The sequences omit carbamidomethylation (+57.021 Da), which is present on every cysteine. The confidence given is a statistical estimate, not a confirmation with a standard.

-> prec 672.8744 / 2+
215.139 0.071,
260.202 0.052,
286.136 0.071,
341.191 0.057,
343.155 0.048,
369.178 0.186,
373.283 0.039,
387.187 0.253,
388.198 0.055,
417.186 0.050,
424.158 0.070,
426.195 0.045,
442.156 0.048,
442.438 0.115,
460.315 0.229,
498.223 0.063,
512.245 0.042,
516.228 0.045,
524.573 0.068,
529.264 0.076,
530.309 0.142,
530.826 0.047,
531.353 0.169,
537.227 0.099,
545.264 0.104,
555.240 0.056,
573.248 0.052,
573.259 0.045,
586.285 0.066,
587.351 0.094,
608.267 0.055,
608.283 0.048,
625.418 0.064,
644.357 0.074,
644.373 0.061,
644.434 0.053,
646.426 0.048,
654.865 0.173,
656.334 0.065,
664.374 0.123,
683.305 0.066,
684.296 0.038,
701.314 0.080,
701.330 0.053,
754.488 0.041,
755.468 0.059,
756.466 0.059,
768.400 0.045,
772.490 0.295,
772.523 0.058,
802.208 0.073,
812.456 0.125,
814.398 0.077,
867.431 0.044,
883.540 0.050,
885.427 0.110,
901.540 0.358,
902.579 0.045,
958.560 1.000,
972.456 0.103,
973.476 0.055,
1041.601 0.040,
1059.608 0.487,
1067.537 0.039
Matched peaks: y(2) 260.202; y(3) 373.283; y(4) 460.315; y(5) 531.353; y(6) 644.434; y(7) 772.490; y(8) 901.540; y(9) 958.560; y(10) 1059.608; y(10)++ 530.309; y(12)++ 644.357; b(3) 286.136; b(4) 387.187; b(6) 573.248; b(7) 701.314; b(8) 814.398; b(9) 885.427; b(10) 972.456; y(7)-H2O 754.488; y(7)-NH3 755.468; y(8)-H2O 883.540; y(10)-H2O 1041.601; b(4)-H2O 369.178; b(5)-H2O 426.195; b(6)-H2O 555.240; b(7)-H2O 683.305; b(7)-NH3 684.296; b(9)-H2O 867.431; b(11)-H2O 1067.537; internal-LT 215.139
First choice: GDLTGEQLASLIK - almost certain, 99%
Modified residues: none | Calculated monoisotopic mass: 1343.7296 Da | Bond coverage: 10 of 12 | Species: Pichia kudriavzevii | Precursor neutral mass: 1343.734 Da

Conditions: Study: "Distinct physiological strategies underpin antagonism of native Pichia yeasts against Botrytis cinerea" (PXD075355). Species listed for the study: Pichia kudriavzevii and Pichia kluyveri. Sample details: material: cells from culture; treatment: mono-culture. Enzyme used for proteolysis: trypsin. Analysis was carried out on timsTOF Pro.